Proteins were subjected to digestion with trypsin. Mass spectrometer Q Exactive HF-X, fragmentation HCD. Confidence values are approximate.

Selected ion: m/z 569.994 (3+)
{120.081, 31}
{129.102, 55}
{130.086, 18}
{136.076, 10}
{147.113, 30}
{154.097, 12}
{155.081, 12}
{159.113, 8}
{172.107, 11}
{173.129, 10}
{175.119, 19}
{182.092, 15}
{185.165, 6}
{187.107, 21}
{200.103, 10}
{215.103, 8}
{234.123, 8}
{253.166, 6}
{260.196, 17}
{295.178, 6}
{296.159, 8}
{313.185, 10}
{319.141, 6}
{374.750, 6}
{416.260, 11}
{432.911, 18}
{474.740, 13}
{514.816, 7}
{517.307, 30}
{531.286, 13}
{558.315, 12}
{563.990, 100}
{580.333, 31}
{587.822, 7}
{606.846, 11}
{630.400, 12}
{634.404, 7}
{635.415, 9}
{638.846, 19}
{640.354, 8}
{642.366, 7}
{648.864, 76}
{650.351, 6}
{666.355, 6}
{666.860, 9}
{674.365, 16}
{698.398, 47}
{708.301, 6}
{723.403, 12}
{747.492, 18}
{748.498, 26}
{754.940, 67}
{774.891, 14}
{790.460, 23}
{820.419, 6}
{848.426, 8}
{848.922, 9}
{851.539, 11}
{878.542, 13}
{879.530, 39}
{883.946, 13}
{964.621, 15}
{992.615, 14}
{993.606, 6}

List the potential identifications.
{"QALVHMRELLTAAVR": "firm, 99%"}

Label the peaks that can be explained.
175.12 (y1); 416.26 (y4); 517.31 (y5); 630.40 (y6); 514.82 (y9^2); 580.33 (y10^2); 648.86 (y11^2); 698.40 (y12^2); 754.94 (y13^2); 790.46 (y14^2); 200.10 (b2); 313.19 (b3); 640.35 (y11-NH3^2); 182.09 (b2-H2O); 295.18 (b3-H2O); 296.16 (b3-NH3); 474.74 (b8-NH3^2); 531.29 (b9-NH3^2); 587.82 (b10-NH3^2); 172.11 (a2); 563.99 (precursor-H2O^3)

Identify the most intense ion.
The ion precursor-H2O^3 gives the peak at m/z 563.990; it corresponds to the whole peptide after loss of water.

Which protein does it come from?
HECT domain E3 ubiquitin protein ligase 4 (Hectd4, E9Q2E4), residues 1620 to 1634.

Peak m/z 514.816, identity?
Ion y9^2 is the peak at m/z 514.816: the last 9 residues (RELLTAAVR), charge 2+.

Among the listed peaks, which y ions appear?
y1, y4, y5, y6, y9, y10, y11, y12, y13 and y14.